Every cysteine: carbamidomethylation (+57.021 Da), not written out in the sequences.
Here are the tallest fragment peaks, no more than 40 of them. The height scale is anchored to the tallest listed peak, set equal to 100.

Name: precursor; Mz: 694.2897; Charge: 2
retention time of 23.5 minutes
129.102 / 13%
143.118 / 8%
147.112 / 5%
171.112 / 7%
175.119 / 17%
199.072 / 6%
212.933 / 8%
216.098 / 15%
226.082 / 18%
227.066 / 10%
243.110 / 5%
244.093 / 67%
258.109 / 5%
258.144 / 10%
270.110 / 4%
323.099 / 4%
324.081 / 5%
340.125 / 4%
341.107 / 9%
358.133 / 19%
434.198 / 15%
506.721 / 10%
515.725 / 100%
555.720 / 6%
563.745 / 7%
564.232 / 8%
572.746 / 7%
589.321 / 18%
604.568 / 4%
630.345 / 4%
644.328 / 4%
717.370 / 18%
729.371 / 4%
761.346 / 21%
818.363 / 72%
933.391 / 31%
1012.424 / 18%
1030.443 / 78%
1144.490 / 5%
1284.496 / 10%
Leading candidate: NENPN(deam)GPTEGSDR
Match probability: 99%
Molecular formula: C53H82N18O26; Calculated monoisotopic mass: 1386.5648 Da; Mass error: +0.1 ppm; Cleavages seen: 7 of 12; Precursor neutral mass: 1386.565 Da; Order not fixed by the main ion series: N1-E2, P7-E9, G10-D12
Annotated peaks:
* 515.725 = y10++
* 1030.443 = y10
* 818.363 = y8
* 244.093 = b2
* 933.391 = y9
* 761.346 = y7
* 358.133 = b3
* 1012.424 = y10-H2O
* 226.082 = b2-H2O
* 175.119 = y1
* 216.098 = a2
* 434.198 = y4
* 227.066 = b2-NH3
* 506.721 = y10-H2O++
* 341.107 = b3-NH3
* 564.232 = y11-NH3++
* 572.746 = y11++
* 563.745 = y11-H2O++
* 1144.490 = y11
* 340.125 = b3-H2O
* 270.110 = internal-PN(deam)G

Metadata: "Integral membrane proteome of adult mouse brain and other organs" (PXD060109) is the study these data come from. The sample was sourced from Mus musculus. Protein cleavage by trypsin.